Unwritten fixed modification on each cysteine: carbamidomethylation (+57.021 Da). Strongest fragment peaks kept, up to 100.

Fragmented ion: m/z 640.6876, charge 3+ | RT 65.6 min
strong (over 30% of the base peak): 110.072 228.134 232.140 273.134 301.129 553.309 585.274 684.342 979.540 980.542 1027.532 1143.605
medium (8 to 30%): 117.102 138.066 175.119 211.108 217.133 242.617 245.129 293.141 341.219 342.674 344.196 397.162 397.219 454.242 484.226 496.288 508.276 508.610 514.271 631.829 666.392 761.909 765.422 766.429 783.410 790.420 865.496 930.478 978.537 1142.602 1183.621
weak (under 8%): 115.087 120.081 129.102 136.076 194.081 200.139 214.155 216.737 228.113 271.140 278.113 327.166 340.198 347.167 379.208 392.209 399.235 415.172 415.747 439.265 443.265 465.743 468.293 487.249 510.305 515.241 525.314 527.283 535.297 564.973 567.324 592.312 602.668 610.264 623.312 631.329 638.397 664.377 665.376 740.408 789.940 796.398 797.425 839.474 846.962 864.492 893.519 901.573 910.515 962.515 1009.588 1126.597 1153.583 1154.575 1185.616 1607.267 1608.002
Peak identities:
- imm H, 110.072
- imm F, 120.081
- y_1, 175.119
- a_2, 200.139
- b_2-NH3, 211.108
- internal-PF-CO, 217.133
- b_2, 228.134
- y_2, 232.140
- y_4 2+, 242.617
- internal-PF, 245.129
- y_5 2+, 293.141
- internal-PK[+114.0429], 340.198
- b_3, 341.219
- y_6 2+, 342.674
- internal-VPF, 344.196
- y_3, 347.167
- y_7 2+, 392.209
- internal-GPK[+114.0429], 397.219
- internal-K[+114.0429]GV, 399.235
- internal-VPFV, 443.265
- internal-GPK[+114.0429]G, 454.242
- y_8 2+, 465.743
- y_4, 484.226
- internal-PK[+114.0429]GV, 496.288
- internal-LGPK[+114.0429], 510.305
- y_9 2+, 514.271
- y_14 3+, 527.283
- y_15 3+, 564.973
- y_5, 585.274
- y_11 2+, 592.312
- y_6, 684.342
- internal-PK[+114.0429]GVPF, 740.408
- y_13 2+, 761.909
- y_7, 783.410
- y_14 2+, 790.420
- y_15 2+, 846.962
- b_8, 893.519
- y_8, 930.478
- y_9, 1027.532
- y_10, 1126.597
- y_11, 1183.621
Ranking:
1) VQLGPK[+114.0429]GVPFVVTHDGR (99%)
PTMs: a diglycine remnant of ubiquitin on K6
Chemical formula: C86H138N26O24
Theoretical neutral mass: 1919.0377 Da
Error: +1.7 ppm
Explained intensity: 54%
Bonds covered: 14 of 16
Protein: 40S ribosomal protein S4 (A0A0F7SUM4)
Position in protein: 129-145
Observed mass: 1919.041 Da
Probable co-eluting peptide: HYNVTTLFQR (2+), giving b_2 301.129, b_3 415.172, y_5 664.377, y_6 765.422, y_7 864.492, y_8 978.537

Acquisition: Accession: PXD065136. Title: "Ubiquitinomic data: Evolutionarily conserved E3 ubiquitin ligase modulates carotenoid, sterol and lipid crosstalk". organism=Phaffia rhodozyma. Proteins were extracted from 12 h cultures in urea buffer, alkylated with iodoacetamide, digested with trypsin and desalted on C18. K-ε-GG peptides were enriched by antibody. Analysis used nanoLC C18 on a Q Exactive HF-X in positive mode, DDA top20 with HCD. Sample details: strain: CBS 6938; material: cells; time: 12 h culture; extract: K-ε-GG ubiquitin remnant peptide enrichment. The sample was digested using trypsin. Acquisition: HCD on Q Exactive HF-X.